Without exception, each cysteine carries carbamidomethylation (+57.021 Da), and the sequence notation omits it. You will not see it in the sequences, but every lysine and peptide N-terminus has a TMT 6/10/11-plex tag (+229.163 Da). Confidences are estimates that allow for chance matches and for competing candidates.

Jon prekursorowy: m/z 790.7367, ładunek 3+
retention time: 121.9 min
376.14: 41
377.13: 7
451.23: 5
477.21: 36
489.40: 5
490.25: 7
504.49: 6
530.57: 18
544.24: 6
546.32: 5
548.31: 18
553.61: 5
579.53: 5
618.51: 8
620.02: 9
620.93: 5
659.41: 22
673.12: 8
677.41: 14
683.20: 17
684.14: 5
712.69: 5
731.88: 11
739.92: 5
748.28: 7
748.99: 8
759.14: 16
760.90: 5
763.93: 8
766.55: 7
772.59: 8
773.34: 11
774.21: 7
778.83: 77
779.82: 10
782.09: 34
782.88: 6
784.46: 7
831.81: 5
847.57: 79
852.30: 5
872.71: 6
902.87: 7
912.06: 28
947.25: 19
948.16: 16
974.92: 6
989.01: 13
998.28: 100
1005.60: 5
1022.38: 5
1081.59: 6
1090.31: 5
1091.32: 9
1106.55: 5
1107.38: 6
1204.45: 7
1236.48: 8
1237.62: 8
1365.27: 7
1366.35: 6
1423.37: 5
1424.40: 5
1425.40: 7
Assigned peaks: {"376.14": "y1", "477.21": "y2", "548.31": "y3", "677.41": "y4", "1005.60": "y7", "1022.38": "b7", "1236.48": "b9", "683.20": "b10++", "847.57": "b13++", "912.06": "b14++", "998.28": "b16++", "773.34": "y5-NH3", "782.09": "b12-H2O++", "902.87": "b14-H2O++", "989.01": "b16-H2O++", "947.25": "b6-H2O or b15++", "377.13": "y1 isotope", "774.21": "y5-NH3 isotope", "1237.62": "b9 isotope"}
Best candidate: CMVEESGTLESQLEATK (confidence 99%)
PTMs: only the fixed ones | Formula: C93[13C]8H170N22[15N]2O36S2 | Precursor error: +1.0 ppm | Backbone bonds with an ion: 7 of 16 | Termini: one end was not made by the enzyme | Residues the ladder does not order: C1-G7, T8-L9, S11-L13

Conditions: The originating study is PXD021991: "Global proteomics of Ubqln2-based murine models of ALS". Organisms in this study: Homo sapiens and Mus musculus. Sample conditions: material: hippocampus; tmt channels: Ubqln2 knockout and wild type littermates mixed; method: TMT10-plex SPS-MS3, Orbitrap Fusion; fraction: 10. The protease here was trypsin. The data were collected using CID fragmentation. Fragment masses are of low resolution, good to about 0.5 m/z.